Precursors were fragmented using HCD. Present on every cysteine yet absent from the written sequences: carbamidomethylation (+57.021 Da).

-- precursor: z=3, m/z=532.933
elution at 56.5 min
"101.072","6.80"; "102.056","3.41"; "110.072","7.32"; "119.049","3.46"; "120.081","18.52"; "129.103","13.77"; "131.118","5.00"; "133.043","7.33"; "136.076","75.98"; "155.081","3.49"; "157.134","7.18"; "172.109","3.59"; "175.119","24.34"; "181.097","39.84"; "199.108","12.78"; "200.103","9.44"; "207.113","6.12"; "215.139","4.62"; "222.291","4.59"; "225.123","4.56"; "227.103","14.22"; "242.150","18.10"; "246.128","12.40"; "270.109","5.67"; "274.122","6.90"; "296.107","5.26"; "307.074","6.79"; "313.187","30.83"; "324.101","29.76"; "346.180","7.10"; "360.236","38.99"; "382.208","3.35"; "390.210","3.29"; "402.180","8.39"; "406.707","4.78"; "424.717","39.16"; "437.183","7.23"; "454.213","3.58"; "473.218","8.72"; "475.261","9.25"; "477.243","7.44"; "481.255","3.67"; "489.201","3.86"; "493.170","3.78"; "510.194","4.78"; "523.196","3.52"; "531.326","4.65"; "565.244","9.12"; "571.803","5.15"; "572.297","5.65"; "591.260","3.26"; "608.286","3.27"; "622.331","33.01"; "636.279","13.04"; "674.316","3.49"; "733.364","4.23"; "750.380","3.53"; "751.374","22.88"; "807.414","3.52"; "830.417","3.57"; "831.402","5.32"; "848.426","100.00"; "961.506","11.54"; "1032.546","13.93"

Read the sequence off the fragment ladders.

Precursor at m/z 532.933 and 3+, hence neutral mass 1595.777 Da.

y series from the C-terminal end, starting value H2O + H+ (19.018):
y1 175.119: +156.101 = R
y3 360.236: +185.117 = a gap that fits G + K (order open)
y4 475.261: +115.025 = D
y5 622.331: +147.070 = F
y6 751.374: +129.043 = E
y7 848.426: +97.052 = P
y8 961.506: +113.080 = L/I
y9 1032.546: +71.040 = A
MH+ - last y ion: 564.24 = a gap, left open

b series (read from the N-terminus; start 1.007, a proton):
b2 324.101: +323.094 = a gap that fits C(+57.02) + Y (order open)
b3 437.183: +113.082 = L/I
b4 565.244: +128.061 = Q
b5 636.279: +71.035 = A

The steps fix [gap 323.094]LQALPEFD[gap 185.117]R, where a mass stands for residues that they leave open. Read L as L or I.

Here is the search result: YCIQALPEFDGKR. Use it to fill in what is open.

Gap 323.094 -> YC(+57.02) (323.094)
Gap 185.117 -> GK (185.116)
Whole peptide: calculated 1595.777 Da, measured 1595.777.

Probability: 0.99
Annotation: 848.426 is y7, 136.076 is imm. Y, 424.717 is y7 2+, 360.236 is y3, 622.331 is y5, 313.187 is internal-IQA, 324.101 is b2, 175.119 is y1, 751.374 is y6, 120.081 is imm. F, 242.150 is internal-IQ, 227.103 is internal-PE, 1032.546 is y9, 636.279 is b5, 199.108 is internal-PE-CO, 246.128 is internal-CI-CO, 961.506 is y8, 200.103 is internal-QA, 475.261 is y4, 565.244 is b4, 473.218 is internal-CIQA, 402.180 is internal-CIQ, 133.043 is imm. C(cam), 437.183 is b3, 274.122 is internal-CI, 101.072 is imm. Q, 572.297 is y10-NH3 2+, 831.402 is y7-NH3, 296.107 is a2, 571.803 is y10-H2O 2+, 733.364 is y6-H2O, 489.201 is internal-PEFD, 481.255 is y8 2+, 172.109 is y3-NH3 2+, 830.417 is y7-H2O, 674.316 is internal-PEFDGK, 102.056 is imm. E, 608.286 is a5